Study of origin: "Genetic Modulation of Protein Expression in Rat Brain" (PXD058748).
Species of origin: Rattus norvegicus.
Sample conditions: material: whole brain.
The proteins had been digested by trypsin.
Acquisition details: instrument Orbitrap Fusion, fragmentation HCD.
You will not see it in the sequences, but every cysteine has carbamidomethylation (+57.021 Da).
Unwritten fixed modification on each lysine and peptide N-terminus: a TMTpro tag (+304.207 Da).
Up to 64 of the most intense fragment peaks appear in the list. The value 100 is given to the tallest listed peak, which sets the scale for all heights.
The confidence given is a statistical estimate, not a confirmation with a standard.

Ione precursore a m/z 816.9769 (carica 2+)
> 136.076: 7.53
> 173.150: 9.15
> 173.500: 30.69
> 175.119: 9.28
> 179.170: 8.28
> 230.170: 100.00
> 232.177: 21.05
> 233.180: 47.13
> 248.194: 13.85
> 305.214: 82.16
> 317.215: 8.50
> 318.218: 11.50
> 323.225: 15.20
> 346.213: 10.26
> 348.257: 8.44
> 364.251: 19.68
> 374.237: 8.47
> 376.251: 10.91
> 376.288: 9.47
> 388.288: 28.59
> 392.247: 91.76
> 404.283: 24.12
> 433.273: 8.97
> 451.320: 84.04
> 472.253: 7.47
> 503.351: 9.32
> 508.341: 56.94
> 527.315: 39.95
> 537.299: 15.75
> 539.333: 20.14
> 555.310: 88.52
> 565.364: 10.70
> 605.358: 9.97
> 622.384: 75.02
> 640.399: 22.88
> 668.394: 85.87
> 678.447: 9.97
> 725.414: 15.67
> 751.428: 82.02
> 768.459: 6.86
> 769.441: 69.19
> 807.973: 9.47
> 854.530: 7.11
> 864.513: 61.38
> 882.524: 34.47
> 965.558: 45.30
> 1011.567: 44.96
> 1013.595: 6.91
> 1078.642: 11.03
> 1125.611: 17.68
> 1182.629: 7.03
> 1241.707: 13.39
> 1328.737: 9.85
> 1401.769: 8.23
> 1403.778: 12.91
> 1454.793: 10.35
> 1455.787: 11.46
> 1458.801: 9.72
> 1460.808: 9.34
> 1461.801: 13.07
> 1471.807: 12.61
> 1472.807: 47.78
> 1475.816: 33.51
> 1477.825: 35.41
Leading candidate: SYLTLENGK (0.99)
Modified residues: only the fixed ones
Chemical formula: C61[13C]14H123N13[15N]4O22
Mass error: +0.8 ppm
Share of listed intensity explained: 61%
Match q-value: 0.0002
Order not shown by the fragments: none
Marked peaks: 136.076 [Y immonium], 305.214 [whole tag], 364.251 [a1], 392.247 [b1], 451.320 [y1], 508.341 [y2], 527.315 [a2], 537.299 [b2-H2O], 555.310 [b2], 605.358 [y3-NH3], 622.384 [y3], 640.399 [a3], 668.394 [b3], 751.428 [y4], 769.441 [b4], 807.973 [precursor-H2O++], 854.530 [a5], 864.513 [y5], 882.524 [b5], 965.558 [y6], 1011.567 [b6], 1078.642 [y7], 1125.611 [b7], 1182.629 [b8], 1241.707 [y8]